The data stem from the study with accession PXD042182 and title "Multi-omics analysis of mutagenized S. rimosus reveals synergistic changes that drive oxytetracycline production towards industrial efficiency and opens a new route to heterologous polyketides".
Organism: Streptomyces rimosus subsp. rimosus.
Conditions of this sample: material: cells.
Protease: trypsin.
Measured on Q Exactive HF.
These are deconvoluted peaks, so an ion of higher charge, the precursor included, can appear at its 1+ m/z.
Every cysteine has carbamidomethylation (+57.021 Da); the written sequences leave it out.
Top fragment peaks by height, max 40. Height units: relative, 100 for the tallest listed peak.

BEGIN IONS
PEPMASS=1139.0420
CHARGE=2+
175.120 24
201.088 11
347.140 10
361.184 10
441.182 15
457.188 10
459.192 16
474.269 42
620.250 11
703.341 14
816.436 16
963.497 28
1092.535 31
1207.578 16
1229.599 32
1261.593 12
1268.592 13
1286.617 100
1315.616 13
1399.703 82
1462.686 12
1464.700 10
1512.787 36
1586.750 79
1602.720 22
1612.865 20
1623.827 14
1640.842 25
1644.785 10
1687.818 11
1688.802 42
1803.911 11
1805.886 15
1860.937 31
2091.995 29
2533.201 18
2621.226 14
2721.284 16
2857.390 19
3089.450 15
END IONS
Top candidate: EVM[Oxidation]TITPVETDDDWAALAQR - 0.60; or something else - 0.40
Measured neutral mass: 2276.069 Da
Matched peaks:
175.120  y1
1261.593  y11
1586.750  y14
1687.818  y15
459.192  b4-18